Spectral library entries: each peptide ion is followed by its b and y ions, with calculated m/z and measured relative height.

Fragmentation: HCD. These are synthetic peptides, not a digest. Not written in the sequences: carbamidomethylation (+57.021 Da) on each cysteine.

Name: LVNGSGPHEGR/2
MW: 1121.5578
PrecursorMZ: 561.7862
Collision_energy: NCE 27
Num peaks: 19
213.160 30 b2
232.140 11 y2
326.662 1 y6²⁺
327.203 8 b3
361.183 8 y3
370.178 5 y7²⁺
384.224 3 b4
398.688 6 y8²⁺
455.710 100 y9²⁺
471.256 3 b5
505.244 29 y10²⁺
595.295 14 y5
652.316 22 y6
739.348 13 y7
762.389 4 b8
796.370 27 y8
891.432 9 b9
910.413 89 y9
1009.481 1 y10

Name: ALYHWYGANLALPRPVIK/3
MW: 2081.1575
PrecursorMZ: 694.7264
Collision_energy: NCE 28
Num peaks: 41
147.113 22 y1
185.128 7 b2
260.197 7 y2
348.192 2 b3
355.240 11 y6²⁺
411.782 9 y7²⁺
447.300 5 y8²⁺
456.318 5 y4
481.730 1 b8²⁺
485.251 21 b4
503.842 4 y9²⁺
538.751 25 b9²⁺
560.864 5 y10²⁺
595.293 28 b10²⁺
596.382 2 y11²⁺
612.419 1 y5
624.893 14 y12²⁺
630.812 11 b11²⁺
671.330 16 b5
687.354 1 b12²⁺
706.425 35 y13²⁺
709.472 100 y6
799.464 47 y14²⁺
813.931 3 b14²⁺
822.556 36 y7
834.393 9 b6
867.994 23 y15²⁺
891.415 6 b7
893.593 45 y8
911.991 21 b16²⁺
949.525 7 y16²⁺
962.452 14 b8
968.533 26 b17²⁺
1006.677 7 y9
1076.495 41 b9
1120.720 2 y10
1189.579 6 b10
1248.779 2 y12
1260.616 15 b11
1373.700 2 b12
1411.842 1 y13

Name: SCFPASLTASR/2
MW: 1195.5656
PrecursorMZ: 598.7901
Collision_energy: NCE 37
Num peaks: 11
175.119 15 y1
248.070 39 b2
262.151 2 y2
333.188 2 y3
401.725 6 y8²⁺
434.236 6 y4
547.320 6 y5
634.352 20 y6
705.389 20 y7
802.442 100 y8
949.510 25 y9

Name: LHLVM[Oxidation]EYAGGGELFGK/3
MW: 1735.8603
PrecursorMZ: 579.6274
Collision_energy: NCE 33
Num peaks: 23
147.113 7 y1
204.134 29 y2
251.150 35 b2
305.673 16 b5²⁺
325.679 1 y6²⁺
351.203 57 y3
354.190 2 y7²⁺
364.234 45 b3
370.194 16 b6²⁺
451.726 3 b7²⁺
463.303 39 b4
464.287 32 y4
487.244 1 b8²⁺
593.329 7 y5
610.338 37 b5
650.351 16 y6
707.372 26 y7
739.381 100 b6
764.394 96 y8
835.431 54 y9
902.444 15 b7
973.481 2 b8
998.494 4 y10

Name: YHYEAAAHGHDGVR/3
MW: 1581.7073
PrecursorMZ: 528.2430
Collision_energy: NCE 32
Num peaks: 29
175.119 9 y1
274.187 1 y2
292.151 5 y5²⁺
301.130 88 b2
320.662 10 y6²⁺
331.209 30 y3
389.191 25 y7²⁺
424.710 8 y8²⁺
446.236 12 y4
460.228 10 y9²⁺
464.193 11 b3
472.206 4 b8²⁺
495.747 29 y10²⁺
500.717 1 b9²⁺
560.268 25 y11²⁺
583.295 12 y5
593.235 2 b4
626.760 3 b11²⁺
640.316 48 y6
641.800 100 y12²⁺
664.273 4 b5
710.329 7 y13²⁺
735.310 6 b6
777.375 22 y7
806.347 8 b7
848.412 11 y8
919.449 6 y9
990.486 8 y10
1119.529 1 y11

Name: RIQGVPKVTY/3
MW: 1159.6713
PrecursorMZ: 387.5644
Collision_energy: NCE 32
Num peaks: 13
182.081 10 y1
199.629 4 b3²⁺
228.140 2 b4²⁺
270.192 14 b2
283.129 3 y2
304.176 7 y5²⁺
382.197 2 y3
398.251 17 b3
455.272 100 b4
510.292 5 y4
554.341 9 b5
607.345 30 y5
779.489 1 b7